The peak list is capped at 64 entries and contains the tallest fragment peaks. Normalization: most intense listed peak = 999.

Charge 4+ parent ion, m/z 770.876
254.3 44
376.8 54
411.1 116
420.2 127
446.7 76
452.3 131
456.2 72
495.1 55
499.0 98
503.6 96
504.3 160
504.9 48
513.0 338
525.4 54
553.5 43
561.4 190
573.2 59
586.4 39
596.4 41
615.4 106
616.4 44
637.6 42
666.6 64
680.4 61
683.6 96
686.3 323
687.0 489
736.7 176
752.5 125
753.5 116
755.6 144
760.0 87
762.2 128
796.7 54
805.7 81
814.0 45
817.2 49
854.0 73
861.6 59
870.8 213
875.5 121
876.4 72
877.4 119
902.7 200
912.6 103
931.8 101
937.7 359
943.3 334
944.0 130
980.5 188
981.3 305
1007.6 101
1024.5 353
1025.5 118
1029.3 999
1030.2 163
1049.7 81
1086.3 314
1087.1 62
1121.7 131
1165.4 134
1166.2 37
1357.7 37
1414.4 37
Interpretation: R[Label:13C(6)15N(4)]GVEYHSANPPLYDSSTFHQTSLGGDVK[Label:13C(6)15N(2)]
Reliability: confident, 99%
Other candidates: none
Modifications: a heavy SILAC label on R1 and a heavy SILAC label on K28
Theoretical neutral mass: 3079.4754 Da
Explained intensity: 58%
Bond coverage: 16 of 27
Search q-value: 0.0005
Species: Staphylococcus aureus
Precursor neutral mass: 3079.475 Da
Identified fragments: 254.3 is y2+, 376.8 is b6++, 420.2 is b7++, 452.3 is b4+, 513.0 is b9++, 525.4 is y10++, 561.4 is b10++, 596.4 is y6+, 615.4 is b5+, 616.4 is b5+ 13C, 683.6 is y7+, 686.3 is y19+++, 736.7 is y14++, 752.5 is b6+, 796.7 is b14-H2O++, 805.7 is b14++, 875.5 is y16++, 877.4 is y24+++, 912.6 is y9+, 931.8 is y17++, 943.3 is b17++, 980.5 is y18++, 1007.6 is b9-NH3+ or b18-H2O++, 1024.5 is b9+, 1025.5 is b9+ 13C, 1029.3 is y19++, 1049.7 is y10+, 1086.3 is y20++, 1121.7 is b10+ or y21++, 1165.4 is y22++, 1414.4 is b26++

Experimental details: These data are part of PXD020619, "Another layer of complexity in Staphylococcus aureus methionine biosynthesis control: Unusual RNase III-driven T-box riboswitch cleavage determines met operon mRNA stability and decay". The sample was prepared from Staphylococcus aureus subsp. aureus str. Newman. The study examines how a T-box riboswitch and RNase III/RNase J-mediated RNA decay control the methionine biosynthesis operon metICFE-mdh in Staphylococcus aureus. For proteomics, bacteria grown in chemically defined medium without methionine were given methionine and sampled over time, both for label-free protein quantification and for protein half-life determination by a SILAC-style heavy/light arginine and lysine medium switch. Sample details: strain: Newman; material: cells; medium: chemically defined medium without methionine; treatment: methionine addition after methionine deprivation; dose: 10 mM methionine. The peptides come from proteins digested with trypsin. Fragment m/z values are accurate only to about 0.5.